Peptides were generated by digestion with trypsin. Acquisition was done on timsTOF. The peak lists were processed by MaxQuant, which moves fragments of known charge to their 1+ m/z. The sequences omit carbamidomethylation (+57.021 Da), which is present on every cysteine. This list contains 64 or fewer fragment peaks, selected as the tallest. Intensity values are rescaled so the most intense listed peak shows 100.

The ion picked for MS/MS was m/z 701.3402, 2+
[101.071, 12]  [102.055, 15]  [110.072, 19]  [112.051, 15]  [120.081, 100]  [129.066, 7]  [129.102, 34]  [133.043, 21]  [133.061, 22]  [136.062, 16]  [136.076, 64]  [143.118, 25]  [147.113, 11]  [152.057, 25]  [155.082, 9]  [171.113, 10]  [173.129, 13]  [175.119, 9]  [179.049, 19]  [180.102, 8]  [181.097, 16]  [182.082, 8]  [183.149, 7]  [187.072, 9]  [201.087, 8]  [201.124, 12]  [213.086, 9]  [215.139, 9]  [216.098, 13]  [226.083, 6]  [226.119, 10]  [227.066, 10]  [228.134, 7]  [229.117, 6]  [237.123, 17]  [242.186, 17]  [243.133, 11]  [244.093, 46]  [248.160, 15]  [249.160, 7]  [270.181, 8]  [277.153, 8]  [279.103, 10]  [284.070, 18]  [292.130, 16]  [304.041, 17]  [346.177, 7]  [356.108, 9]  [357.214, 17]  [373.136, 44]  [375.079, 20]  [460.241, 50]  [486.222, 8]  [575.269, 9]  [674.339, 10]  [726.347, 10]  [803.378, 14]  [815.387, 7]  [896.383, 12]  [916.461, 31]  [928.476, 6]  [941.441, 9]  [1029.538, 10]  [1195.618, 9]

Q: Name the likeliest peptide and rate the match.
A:
1. DQEIIEVDPDTK (0.99)

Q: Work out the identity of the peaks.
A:
y1: 147.113
y2: 248.160
y4: 460.241
y5: 575.269
y6: 674.339
y7: 803.378
y8: 916.461
y9: 1029.538
b2: 244.093
b3: 373.136
b4: 486.222
y1-H2O: 129.102
b2-H2O: 226.083
b2-NH3: 227.066
b3-NH3: 356.108
a2: 216.098
imm(Q): 101.071
imm(E): 102.055

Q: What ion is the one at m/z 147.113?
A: m/z 147.113 is assigned as y1, that is, the last residue (K), charge 1+.